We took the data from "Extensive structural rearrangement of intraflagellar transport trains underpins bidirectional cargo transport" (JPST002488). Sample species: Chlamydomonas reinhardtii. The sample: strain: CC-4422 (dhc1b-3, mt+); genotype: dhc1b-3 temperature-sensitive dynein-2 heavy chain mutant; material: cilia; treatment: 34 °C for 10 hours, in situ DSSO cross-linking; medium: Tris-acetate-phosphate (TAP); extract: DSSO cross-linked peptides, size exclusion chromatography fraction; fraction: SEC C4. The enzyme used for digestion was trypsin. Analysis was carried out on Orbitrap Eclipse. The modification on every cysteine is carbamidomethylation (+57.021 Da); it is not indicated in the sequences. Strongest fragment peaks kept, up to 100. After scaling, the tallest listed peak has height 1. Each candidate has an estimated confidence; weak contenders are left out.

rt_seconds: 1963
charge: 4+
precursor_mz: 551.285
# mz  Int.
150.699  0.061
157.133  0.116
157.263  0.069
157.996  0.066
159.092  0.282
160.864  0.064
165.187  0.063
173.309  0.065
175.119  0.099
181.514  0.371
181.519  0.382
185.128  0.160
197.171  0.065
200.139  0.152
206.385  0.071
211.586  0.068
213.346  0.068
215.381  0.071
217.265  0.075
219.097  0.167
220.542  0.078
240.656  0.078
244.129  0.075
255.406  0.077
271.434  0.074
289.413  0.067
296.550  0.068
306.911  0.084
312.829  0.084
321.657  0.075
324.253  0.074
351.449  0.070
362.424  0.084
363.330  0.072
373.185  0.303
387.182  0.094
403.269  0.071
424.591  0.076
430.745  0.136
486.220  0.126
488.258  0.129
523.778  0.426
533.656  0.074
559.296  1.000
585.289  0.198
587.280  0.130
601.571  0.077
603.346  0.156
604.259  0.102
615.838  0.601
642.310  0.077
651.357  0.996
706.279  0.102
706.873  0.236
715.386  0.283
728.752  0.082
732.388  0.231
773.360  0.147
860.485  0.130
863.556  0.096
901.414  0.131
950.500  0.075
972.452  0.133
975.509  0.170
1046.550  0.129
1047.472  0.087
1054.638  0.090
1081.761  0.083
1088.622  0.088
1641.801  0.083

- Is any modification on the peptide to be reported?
  Nope.

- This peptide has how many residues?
  20 residues.

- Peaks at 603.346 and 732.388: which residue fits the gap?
  gap=129.042; residue=glutamate (E); residue mass=129.043

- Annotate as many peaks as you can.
  157.133 AL-CO internal; 159.092 imm W; 175.119 y1; 185.128 AL internal; 200.139 b2; 244.129 DK internal; 387.182 b7++; 430.745 y7++; 488.258 y8++; 523.778 y9++; 559.296 y10++; 587.280 b6; 603.346 y5; 615.838 y11++; 651.357 y12++; 706.873 y13-NH3++; 715.386 y13++; 732.388 y6; 773.360 b7; 860.485 y7; 901.414 b8; 972.452 b9; 975.509 y8; 1046.550 y9

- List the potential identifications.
  AKSGQDWQALAADKETEVVR
Est. probability: 99%